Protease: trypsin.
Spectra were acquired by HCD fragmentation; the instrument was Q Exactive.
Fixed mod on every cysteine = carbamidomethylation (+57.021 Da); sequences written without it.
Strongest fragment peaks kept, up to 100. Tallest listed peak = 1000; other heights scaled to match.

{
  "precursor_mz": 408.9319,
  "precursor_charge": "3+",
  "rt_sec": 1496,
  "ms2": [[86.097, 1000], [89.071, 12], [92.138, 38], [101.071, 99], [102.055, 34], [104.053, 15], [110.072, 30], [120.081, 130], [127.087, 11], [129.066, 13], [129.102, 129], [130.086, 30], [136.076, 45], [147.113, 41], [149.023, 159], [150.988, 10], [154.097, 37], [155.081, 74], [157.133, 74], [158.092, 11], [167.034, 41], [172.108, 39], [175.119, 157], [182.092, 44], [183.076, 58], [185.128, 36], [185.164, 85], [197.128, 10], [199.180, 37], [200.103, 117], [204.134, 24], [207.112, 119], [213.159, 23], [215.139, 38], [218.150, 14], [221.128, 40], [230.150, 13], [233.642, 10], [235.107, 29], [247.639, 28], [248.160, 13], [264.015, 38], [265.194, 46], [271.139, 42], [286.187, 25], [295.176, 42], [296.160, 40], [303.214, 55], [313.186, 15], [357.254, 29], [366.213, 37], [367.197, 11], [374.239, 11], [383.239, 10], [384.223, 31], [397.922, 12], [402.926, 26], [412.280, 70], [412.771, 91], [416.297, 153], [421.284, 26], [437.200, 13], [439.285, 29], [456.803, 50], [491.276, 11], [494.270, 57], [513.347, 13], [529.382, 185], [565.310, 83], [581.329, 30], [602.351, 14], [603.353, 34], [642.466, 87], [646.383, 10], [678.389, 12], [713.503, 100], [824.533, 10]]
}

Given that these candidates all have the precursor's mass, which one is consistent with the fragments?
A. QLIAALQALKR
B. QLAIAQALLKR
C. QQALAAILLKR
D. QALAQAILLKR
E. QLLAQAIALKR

Option D. Tally of matched b and y ions: 3 for A, 7 for B, 8 for C, 14 for D and 3 for E.

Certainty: 99%
Identified fragments: immonium L/I (86.097) | a1 (101.071) | internal AL-CO (157.133) | y1-NH3 (158.092) | a2 (172.108) | y1 (175.119) | b2-H2O (182.092) | b2-NH3 (183.076) | internal AL (185.128) | b2 (200.103) | y4 2+ (265.194) | internal AQA (271.139) | y2-NH3 (286.187) | b3-H2O (295.176) | b3-NH3 (296.160) | y2 (303.214) | b3 (313.186) | y6 2+ (357.254) | b4-H2O (366.213) | b4-NH3 (367.197) | b4 (384.223) | parent-H2O 3+ (402.926) | y7-NH3 2+ (412.771) | y3 (416.297) | y7 2+ (421.284) | y8 2+ (456.803) | b5-H2O (494.270) | y9 2+ (513.347) | y4 (529.382) | b6-H2O (565.310) | y5 (642.466) | b7-H2O (678.389) | y6 (713.503) | y7-NH3 (824.533)